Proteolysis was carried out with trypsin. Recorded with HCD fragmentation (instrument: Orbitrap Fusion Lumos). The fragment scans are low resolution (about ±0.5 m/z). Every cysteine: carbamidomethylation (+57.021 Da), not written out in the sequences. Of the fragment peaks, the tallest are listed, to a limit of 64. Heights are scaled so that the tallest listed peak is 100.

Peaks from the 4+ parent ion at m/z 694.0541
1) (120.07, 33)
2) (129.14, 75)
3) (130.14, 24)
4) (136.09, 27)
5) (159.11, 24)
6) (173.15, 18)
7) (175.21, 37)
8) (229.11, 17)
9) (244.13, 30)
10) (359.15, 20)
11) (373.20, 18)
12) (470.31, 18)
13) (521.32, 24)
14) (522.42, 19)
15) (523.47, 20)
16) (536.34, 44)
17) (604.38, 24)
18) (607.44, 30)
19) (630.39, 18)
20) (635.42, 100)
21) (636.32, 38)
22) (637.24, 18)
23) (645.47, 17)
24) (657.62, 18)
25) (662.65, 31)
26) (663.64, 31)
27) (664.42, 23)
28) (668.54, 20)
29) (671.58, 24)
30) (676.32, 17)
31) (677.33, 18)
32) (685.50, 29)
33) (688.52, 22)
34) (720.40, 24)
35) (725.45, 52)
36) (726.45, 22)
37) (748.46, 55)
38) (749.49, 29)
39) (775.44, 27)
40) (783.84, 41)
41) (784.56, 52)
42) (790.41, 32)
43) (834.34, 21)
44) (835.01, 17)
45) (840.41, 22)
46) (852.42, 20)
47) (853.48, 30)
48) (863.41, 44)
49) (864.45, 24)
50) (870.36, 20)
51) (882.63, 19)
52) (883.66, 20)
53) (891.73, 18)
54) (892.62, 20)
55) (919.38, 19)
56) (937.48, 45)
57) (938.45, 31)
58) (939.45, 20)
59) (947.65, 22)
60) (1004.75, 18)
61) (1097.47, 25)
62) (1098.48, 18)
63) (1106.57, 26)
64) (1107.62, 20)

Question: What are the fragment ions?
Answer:
175.21	y1 +R
521.32	y3 +WC
725.45	y5 +GF
840.41	y6 +D
937.48	y7 +P
1097.47	y8 +C
783.84	y12++
834.34	y13++ +T
676.32	y16+++ +DQD
244.13	b2 +RS
373.20	b3 +E
536.34	b4 +Y
635.42	b5 +V
748.46	b6 +I
863.41	b7 +D
1106.57	b9 +QD
604.38	b10++ +T
129.14	a1
919.38	b15++ or y7-H2O
120.07	Imm-F
136.09	Imm-Y
159.11	Imm-W
636.32	b5 iso1
726.45	y5 iso1
749.49	b6 iso1
864.45	b7 iso1
938.45	y7 iso1
1098.48	y8 iso1
1107.62	b9 iso1

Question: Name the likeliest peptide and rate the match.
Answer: RSEYVIDQDTPEKDCPDGFWCR, firm, 99%

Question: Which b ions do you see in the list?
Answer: b2, b3, b4, b5, b6, b7, b9 and b10.

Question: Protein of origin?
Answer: Uncharacterized protein (A0A913Y9I5), residues 240 to 261.

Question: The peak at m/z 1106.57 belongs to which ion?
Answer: mz=1106.57; ion=b9; description=the first 9 residues (RSEYVIDQD), charge 1+